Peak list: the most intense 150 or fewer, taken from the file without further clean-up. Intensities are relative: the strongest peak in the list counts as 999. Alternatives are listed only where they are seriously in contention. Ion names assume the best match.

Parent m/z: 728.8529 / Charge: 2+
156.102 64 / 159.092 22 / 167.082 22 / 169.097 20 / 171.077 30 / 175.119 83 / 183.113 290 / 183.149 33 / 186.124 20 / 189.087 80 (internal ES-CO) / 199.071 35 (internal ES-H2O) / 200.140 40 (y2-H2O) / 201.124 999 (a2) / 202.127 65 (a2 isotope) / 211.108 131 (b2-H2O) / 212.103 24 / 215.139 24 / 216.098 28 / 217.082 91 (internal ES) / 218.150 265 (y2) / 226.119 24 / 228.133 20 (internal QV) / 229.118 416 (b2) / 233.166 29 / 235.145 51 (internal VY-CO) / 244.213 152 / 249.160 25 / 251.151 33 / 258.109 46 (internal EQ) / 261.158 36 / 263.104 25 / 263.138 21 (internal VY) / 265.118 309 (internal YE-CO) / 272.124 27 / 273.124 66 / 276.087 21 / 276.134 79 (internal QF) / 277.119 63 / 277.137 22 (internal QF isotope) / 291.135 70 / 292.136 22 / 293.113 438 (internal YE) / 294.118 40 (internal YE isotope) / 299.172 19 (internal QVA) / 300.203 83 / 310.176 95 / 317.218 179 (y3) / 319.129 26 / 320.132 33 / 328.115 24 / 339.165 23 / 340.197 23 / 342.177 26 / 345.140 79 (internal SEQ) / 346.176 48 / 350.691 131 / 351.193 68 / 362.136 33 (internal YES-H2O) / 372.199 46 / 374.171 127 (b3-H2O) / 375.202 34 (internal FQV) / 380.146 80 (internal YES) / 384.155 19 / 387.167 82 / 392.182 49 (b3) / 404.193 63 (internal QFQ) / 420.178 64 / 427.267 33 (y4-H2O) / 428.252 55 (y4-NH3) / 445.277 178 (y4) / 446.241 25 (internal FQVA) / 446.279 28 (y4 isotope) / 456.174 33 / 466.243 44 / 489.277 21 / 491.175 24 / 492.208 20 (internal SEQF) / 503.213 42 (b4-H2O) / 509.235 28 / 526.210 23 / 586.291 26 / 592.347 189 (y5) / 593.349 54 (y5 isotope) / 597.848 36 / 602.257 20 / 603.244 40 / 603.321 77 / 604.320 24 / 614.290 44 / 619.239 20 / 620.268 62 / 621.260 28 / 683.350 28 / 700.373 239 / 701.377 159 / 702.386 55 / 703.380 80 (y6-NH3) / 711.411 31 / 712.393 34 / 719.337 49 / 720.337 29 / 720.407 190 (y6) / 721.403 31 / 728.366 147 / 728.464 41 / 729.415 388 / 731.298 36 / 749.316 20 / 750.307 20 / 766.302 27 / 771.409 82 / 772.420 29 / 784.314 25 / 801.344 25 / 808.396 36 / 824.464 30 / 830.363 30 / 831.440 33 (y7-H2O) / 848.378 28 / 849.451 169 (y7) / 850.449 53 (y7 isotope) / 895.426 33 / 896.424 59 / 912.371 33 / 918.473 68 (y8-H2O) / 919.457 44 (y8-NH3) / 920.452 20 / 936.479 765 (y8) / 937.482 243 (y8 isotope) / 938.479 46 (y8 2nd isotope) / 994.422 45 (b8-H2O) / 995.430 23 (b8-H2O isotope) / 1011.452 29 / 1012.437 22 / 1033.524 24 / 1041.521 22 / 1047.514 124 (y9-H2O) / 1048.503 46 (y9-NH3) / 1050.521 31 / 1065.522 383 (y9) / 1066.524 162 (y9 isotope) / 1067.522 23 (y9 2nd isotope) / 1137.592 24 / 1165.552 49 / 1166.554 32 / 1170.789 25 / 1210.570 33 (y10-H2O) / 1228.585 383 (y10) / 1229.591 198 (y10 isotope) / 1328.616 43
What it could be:
* EVYESEQFQVAK [confident]
PTMs: none | Molecular formula: C65H97N15O23 | Bonds covered: 9 of 11 | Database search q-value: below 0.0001 | From protein: Uncharacterized protein (EHI_068650, C4LU55) | Position in protein: 265-276 | Organism: Entamoeba histolytica | Observed mass: 1455.691 Da | Order not shown by the fragments: E1-V2, A11-K12

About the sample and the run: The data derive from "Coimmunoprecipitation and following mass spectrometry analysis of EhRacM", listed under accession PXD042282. Sampled organism(s): Entamoeba histolytica HM-1:IMSS. Experimental condition: strain: HM-1:IMSS; material: trophozoites; genotype: HA-EhRacM overexpression; treatment: DSP crosslinking; medium: BIS medium; extract: anti-HA co-immunoprecipitation eluate. The proteins underwent trypsin digestion. Mass spectrometer: Orbitrap Fusion Lumos.